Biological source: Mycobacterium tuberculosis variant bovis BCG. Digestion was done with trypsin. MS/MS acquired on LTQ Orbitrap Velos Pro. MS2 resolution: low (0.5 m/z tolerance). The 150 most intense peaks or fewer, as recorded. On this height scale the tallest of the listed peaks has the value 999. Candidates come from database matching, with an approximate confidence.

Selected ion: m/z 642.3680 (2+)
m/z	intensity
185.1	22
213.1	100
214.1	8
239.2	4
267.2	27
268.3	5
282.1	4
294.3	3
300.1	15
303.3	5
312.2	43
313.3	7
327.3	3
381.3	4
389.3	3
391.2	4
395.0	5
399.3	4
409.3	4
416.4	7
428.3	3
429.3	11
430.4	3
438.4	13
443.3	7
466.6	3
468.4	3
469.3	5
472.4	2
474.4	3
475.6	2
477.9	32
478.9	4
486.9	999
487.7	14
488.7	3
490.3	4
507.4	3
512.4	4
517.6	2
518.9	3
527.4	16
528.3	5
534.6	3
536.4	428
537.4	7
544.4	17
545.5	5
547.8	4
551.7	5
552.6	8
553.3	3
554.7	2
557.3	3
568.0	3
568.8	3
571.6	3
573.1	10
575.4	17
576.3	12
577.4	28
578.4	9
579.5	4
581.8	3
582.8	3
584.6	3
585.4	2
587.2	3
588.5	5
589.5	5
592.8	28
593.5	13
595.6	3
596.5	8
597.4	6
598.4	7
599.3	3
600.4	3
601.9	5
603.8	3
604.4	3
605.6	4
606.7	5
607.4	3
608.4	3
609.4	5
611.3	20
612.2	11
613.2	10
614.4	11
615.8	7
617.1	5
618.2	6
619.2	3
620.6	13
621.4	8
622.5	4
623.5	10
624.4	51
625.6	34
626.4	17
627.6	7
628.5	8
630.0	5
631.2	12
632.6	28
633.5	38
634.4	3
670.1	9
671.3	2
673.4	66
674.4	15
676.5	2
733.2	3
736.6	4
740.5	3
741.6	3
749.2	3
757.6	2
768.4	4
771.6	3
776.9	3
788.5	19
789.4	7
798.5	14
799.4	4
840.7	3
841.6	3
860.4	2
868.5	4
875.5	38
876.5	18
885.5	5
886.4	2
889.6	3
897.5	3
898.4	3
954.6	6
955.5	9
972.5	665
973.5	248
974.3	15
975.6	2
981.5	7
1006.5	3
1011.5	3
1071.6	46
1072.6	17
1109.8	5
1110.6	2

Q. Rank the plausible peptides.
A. VLVPSDEQIKR (99%)

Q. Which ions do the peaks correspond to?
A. 486.9 is y8(2+), 972.5 is y8, 536.4 is y9(2+), 973.5 is y8 iso1, 213.1 is b2, 673.4 is y5, 1071.6 is y9, 312.2 is b3, 633.5 is precursor-18(2+), 875.5 is y7, 477.9 is y8-18(2+), 592.8 is y10(2+), 185.1 is a2, 876.5 is y7 iso1, 1072.6 is y9 iso1, 674.4 is y5 iso1

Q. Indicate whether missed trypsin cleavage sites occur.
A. The enzyme failed to cut after K10, giving a count of 1.

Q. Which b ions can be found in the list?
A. b2 and b3.

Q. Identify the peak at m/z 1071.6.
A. m/z 1071.6 is identified as y9, representing the last 9 residues (VPSDEQIKR), charge 1+.